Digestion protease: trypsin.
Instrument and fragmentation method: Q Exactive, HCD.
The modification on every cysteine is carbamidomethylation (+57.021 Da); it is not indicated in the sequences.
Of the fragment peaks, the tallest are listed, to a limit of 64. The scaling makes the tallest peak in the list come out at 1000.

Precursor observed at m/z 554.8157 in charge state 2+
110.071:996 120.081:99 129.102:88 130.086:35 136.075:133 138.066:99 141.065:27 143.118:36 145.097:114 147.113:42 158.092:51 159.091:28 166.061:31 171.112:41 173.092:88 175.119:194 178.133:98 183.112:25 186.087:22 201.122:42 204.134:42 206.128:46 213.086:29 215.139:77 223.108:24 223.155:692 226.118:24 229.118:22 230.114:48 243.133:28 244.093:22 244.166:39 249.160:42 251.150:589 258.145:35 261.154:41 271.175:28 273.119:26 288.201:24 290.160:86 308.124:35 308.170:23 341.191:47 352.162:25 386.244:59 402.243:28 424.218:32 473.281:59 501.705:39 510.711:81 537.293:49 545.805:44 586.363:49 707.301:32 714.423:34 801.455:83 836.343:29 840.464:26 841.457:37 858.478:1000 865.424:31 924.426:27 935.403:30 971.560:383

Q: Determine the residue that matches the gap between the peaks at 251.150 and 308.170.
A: Gap: 57.020 | Match: glycine (G) | Residue mass: 57.021

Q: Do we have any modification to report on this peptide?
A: No, nothing to report.

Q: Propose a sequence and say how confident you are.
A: HLGSQLANIR (prob. 0.99)

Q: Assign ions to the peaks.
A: 110.071 H immonium | 143.118 int. LG-28 | 158.092 y(1)-17 | 171.112 int. LG | 175.119 y(1) | 186.087 int. AN | 223.155 a(2) | 251.150 b(2) | 258.145 int. LGS | 271.175 y(2)-17 | 273.119 int. GSQ | 288.201 y(2) | 290.160 b(3)-18 | 308.170 b(3) | 402.243 y(3) | 473.281 y(4) | 545.805 precursor-18^2 | 586.363 y(5) | 714.423 y(6) | 801.455 y(7) | 840.464 y(8)-18 | 841.457 y(8)-17 | 858.478 y(8) | 971.560 y(9)